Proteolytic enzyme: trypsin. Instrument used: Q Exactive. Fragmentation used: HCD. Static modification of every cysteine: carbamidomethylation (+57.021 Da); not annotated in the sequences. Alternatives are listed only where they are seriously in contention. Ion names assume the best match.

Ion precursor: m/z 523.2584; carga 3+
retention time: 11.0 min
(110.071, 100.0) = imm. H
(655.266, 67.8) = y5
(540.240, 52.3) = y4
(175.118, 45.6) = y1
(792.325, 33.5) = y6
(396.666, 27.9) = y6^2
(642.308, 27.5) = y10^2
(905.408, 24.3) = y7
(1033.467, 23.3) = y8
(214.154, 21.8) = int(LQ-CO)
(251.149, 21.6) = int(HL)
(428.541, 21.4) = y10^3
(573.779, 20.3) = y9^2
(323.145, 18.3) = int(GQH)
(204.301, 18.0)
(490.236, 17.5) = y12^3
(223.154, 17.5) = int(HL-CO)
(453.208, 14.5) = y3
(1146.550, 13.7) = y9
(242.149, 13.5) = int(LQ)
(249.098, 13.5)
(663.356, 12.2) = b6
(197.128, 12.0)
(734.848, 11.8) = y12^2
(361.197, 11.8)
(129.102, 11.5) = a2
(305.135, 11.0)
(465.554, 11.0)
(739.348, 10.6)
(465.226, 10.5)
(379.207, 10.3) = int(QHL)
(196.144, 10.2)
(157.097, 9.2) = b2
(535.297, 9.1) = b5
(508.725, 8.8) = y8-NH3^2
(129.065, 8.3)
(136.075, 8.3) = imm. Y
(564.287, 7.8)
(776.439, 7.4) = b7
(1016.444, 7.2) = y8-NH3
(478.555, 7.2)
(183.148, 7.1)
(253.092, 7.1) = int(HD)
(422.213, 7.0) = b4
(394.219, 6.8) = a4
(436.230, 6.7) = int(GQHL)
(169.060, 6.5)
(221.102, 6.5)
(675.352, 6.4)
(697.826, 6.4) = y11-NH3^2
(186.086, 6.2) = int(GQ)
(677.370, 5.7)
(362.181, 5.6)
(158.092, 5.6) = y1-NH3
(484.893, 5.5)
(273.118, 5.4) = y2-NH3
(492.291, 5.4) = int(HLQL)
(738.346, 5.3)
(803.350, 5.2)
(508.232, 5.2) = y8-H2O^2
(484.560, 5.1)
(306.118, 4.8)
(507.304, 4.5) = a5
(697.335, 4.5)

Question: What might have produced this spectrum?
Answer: {"VGQHLQLHDSYDR": "high"}